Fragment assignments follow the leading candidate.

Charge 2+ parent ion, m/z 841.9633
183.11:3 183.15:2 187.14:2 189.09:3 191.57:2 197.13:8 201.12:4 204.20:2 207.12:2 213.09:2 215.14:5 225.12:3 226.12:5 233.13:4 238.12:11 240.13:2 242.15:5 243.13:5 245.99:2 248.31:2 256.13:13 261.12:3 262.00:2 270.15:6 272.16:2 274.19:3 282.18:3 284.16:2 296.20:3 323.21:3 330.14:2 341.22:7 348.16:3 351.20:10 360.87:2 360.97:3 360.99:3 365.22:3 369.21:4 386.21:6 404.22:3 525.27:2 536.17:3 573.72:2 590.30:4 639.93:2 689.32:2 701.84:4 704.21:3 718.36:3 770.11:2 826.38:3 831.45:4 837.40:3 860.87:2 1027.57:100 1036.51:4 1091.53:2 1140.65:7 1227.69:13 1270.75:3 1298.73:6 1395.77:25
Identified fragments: 404.22 -> y4; 590.30 -> y5; 718.36 -> y6; 831.45 -> y7; 1027.57 -> y9; 1140.65 -> y10; 1227.69 -> y11; 1298.73 -> y12; 1395.77 -> y13; 189.09 -> b2; 386.21 -> y4-H2O; 270.15 -> b3-H2O; 525.27 -> b6-H2O; 183.11 -> int TV-H2O; 197.13 -> int VP; 201.12 -> int TV; 238.12 -> int PAS-H2O; 242.15 -> int LQ; 256.13 -> int PAS; 272.16 -> int ASI; 341.22 -> int VLQ; 369.21 -> int TVPA
Best match: STVPASIPVLQWAASR
Estimated confidence: secure
Modifications: none; Formula: C76H123N21O22; Error: -1.8 ppm; Bonds covered: 10 of 15; Source protein: IrrE N-terminal-like domain-containing protein (CT2253, Q8KAB3); Location: 2-17

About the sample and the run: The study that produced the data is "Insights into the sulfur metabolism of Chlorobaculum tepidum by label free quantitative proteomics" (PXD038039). Species sampled: Chlorobaculum tepidum TLS. Recorded for this sample: material: whole cell lysate; time: 20 hours post incubation. Digestion protease: trypsin. Fragmentation used: HCD.